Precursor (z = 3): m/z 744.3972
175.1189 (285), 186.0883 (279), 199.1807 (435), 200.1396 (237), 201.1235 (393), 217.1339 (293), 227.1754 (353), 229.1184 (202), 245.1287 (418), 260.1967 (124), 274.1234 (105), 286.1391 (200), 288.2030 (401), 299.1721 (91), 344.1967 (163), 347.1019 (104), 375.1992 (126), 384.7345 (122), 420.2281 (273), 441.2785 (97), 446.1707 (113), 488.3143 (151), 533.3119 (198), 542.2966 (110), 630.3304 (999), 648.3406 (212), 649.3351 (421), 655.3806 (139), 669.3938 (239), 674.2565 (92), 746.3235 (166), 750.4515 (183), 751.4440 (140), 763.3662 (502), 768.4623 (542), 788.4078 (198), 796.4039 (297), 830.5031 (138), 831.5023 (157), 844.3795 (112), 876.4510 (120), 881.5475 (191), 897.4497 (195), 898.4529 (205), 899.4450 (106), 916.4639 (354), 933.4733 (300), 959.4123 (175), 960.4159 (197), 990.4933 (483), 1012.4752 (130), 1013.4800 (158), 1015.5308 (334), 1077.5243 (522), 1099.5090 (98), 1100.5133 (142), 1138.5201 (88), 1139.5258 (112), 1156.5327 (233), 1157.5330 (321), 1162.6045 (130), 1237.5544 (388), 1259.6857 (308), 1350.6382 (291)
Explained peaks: y_2 = 260.1967 | y_3 = 420.2281 | y_4 = 533.3119 | y_5 = 648.3406 | y_6 = 763.3662 | y_7 = 876.4510 | y_8 = 933.4733 | y_9 = 990.4933 | y_10 = 1077.5243 | y_11 = 1237.5544 | y_12 = 1350.6382 | b_2 = 227.1754 | b_7 = 669.3938 | b_8 = 768.4623 | b_9 = 881.5475 | y_5-H2O = 630.3304 | b_8-H2O = 750.4515 | a_2 = 199.1807 | internal LC[Carbamidomethyl] = 274.1234 | internal GID = 286.1391
Leading candidate: ILATGVNVILC[Carbamidomethyl]SGGIDDLC[Carbamidomethyl]LK [near certain]
Modified residues: carbamidomethylation on C11 and carbamidomethylation on C19; Calculated monoisotopic mass: 2230.1701 Da; Mass error: -0.2 ppm; Matched intensity: 43%; Backbone bonds with an ion: 14 of 20; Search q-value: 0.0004; Protein: T-complex protein 1 subunit alpha (PSYICH_LOCUS13950, A0A9P0D6S4); Location: 281-301; Measured neutral mass: 2230.170 Da; Order not shown by the fragments: A3-N7, L20-K21
Probable second peptide in the scan: DIPFVQNWIAER, 2+, precursor 744.39. Ions: y_1 = 175.1189 | b_2 = 229.1184 | y_3 = 375.1992 | y_6 = 788.4078 | y_7 = 916.4639 | y_8 = 1015.5308 | y_9 = 1162.6045

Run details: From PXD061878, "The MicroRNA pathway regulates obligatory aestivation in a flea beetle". The analysed material came from Psylliodes chrysocephalus. Conditions of this sample: material: whole body, adult females (pool of 4). Digested with trypsin. Recorded with HCD fragmentation (instrument: Q Exactive).